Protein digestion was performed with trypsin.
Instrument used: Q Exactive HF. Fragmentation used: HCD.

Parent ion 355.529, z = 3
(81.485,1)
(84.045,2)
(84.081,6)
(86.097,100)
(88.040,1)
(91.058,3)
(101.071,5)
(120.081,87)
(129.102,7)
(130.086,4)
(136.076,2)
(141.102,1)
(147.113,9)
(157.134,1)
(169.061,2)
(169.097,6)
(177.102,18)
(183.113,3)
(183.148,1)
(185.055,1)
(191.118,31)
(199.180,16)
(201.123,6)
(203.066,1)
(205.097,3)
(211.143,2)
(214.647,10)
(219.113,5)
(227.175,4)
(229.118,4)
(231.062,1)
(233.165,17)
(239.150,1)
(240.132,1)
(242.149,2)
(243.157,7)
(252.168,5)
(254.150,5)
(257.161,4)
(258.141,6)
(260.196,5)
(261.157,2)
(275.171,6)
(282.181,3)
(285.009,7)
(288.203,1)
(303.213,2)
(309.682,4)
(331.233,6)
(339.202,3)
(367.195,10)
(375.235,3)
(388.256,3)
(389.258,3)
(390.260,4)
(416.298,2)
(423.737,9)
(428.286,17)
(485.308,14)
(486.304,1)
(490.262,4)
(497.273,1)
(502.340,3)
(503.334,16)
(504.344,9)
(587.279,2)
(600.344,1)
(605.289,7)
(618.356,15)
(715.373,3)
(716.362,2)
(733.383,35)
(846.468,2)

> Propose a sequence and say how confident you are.
1. AFIDDSLRK - confident, 99%

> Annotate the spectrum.
ion	m/z
y1	147.113
y2	303.213
y3	416.298
y4	503.334
y4^2	252.168
y5	618.356
y5^2	309.682
y6	733.383
y6^2	367.195
y7	846.468
y7^2	423.737
y8^2	497.273
b2	219.113
y1-18	129.102
y1-17	130.086
y4-17	486.304
y5-18	600.344
y6-18	715.373
y6-17	716.362
a2	191.118
int(SL-18)	183.113
int(DS-18)	185.055
int(SL)	201.123
int(DS)	203.066
int(ID)	229.118
int(DD)	231.062
int(FI-28)	233.165
int(FI)	261.157
imm. K-17	84.081
imm. L/I	86.097
imm. D	88.040
imm. F	120.081